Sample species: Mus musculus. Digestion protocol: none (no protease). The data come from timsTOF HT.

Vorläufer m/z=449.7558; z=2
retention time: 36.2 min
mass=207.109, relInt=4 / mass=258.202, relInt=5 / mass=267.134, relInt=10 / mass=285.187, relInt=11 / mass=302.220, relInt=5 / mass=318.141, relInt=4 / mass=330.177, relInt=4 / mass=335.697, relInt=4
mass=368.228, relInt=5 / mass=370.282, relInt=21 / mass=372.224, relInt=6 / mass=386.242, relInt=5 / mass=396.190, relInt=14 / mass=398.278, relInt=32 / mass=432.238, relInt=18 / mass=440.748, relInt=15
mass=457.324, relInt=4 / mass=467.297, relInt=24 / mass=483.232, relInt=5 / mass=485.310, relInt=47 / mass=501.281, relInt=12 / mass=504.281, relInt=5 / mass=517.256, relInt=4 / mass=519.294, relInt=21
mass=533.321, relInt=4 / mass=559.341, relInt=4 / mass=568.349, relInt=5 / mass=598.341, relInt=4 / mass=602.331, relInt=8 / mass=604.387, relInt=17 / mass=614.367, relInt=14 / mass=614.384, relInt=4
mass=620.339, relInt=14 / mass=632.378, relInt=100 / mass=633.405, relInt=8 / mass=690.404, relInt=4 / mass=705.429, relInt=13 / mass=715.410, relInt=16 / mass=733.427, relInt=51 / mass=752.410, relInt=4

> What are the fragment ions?
m/z 267.134: y2
m/z 398.278: b4
m/z 485.310: b5
m/z 632.378: b6
m/z 733.427: b7
m/z 396.190: y3-H2O
m/z 467.297: b5-H2O
m/z 614.367: b6-H2O
m/z 715.410: b7-H2O
m/z 370.282: a4
m/z 604.387: a6
m/z 705.429: a7
m/z 440.748: precursor-H2O 2+

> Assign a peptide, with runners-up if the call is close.
KGVISFTF
Confidence: high, 98%

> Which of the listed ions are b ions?
b4, b5, b6 and b7.

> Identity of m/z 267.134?
The identity of the m/z 267.134 peak is y2: the last 2 residues (TF), charge 1+.

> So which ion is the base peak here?
The peak at m/z 632.378 is the ion b6, which here means the first 6 residues (KGVISF), charge 1+.

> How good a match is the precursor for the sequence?
The calculated value is m/z 449.7553, and the resulting error is +1.2 ppm.